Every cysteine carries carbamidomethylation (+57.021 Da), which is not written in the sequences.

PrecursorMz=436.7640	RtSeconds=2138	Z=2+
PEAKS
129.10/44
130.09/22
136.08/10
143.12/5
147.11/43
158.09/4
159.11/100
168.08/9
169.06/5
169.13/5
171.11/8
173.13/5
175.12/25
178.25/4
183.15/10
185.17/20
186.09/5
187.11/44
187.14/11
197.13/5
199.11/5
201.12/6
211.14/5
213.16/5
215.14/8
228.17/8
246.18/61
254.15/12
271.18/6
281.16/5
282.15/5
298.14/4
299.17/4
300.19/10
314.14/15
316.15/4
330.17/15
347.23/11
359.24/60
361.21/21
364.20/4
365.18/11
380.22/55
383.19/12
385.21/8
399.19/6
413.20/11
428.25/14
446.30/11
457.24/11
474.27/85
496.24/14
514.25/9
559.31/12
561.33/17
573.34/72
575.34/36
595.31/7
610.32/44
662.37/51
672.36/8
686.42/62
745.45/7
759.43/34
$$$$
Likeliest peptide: SVIVN[+0.9840]ALR (0.99)
Elemental formula: C38H69N11O12; Calculated monoisotopic mass: 871.5127 Da; Precursor error: +0.8 ppm; Share of listed intensity explained: 39%; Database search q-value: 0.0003; Precursor neutral mass: 871.513 Da
Labelled peaks: y1 = 175.12, y3 = 359.24, y4 = 474.27, y5 = 573.34, y6 = 686.42, b2 = 187.11, b3 = 300.19, y1-17 = 158.09, y2-17 = 271.18, y4-17 = 457.24, a2 = 159.11, parent-17^2 = 428.25

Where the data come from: The sample was prepared from Moorella thermoacetica ATCC 39073. Sample conditions: strain: ATCC 39073. The digestion used trypsin. Measured on Orbitrap Fusion Lumos (HCD).